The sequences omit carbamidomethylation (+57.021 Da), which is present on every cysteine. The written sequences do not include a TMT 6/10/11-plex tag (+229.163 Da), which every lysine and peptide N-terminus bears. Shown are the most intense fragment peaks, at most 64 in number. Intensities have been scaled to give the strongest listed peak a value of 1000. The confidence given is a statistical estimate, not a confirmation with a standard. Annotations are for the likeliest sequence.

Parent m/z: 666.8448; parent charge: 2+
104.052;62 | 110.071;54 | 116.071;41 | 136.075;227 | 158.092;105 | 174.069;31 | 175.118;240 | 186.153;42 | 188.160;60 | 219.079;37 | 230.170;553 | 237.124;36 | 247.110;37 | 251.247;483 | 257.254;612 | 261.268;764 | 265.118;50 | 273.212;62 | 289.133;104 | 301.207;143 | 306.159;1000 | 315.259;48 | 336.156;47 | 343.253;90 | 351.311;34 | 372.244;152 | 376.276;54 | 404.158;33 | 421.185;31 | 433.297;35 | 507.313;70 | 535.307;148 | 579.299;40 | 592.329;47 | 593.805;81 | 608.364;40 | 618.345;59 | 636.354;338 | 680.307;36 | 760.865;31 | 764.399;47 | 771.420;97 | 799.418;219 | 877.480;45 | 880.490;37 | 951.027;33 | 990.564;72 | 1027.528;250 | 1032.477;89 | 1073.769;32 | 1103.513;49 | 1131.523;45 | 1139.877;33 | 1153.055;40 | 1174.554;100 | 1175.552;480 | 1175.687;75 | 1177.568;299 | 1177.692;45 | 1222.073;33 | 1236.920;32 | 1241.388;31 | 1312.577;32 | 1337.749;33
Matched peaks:
- imm M, 104.05
- imm Y, 136.08
- y1-NH3, 158.09
- y1, 175.12
- tag ion, 230.17
- YT-CO internal, 237.12
- YT internal, 265.12
- a1, 273.21
- y2-NH3, 289.13
- b1, 301.21
- y2, 306.16
- AYT internal, 336.16
- b2, 372.24
- y3-NH3, 404.16
- y3, 421.19
- a3, 507.31
- b3, 535.31
- b4-H2O, 618.35
- b4, 636.35
- y5-NH3, 680.31
- a5, 771.42
- b5, 799.42
- b7, 1027.53
- y8, 1032.48
Best match: AAYTYIDMR
How sure: very high
Also possible: none
Modifications: only the fixed ones | Calculated mass: 1331.6747 Da | Error: +0.3 ppm | Explained intensity: 49% | Backbone bonds with an ion: 8 of 8 | Protein match: Formimidoyltransferase-cyclodeaminase (MGAL_10B006279, A0A8B6BG81) | Residues: 68-76 | Taxon: Mytilus galloprovincialis | Observed mass: 1331.675 Da

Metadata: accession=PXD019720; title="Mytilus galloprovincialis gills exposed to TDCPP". Species: Mytilus galloprovincialis. Experimental condition: run type: fraction series; material: gills; mixed conditions: control, solvent control (acetone) and TDCPP 10 µg/L at 7 and 28 days; extract: high pH reversed-phase peptide fraction; fraction: fraction 4. Proteins were subjected to digestion with trypsin. The measurements were made on LTQ Orbitrap Elite.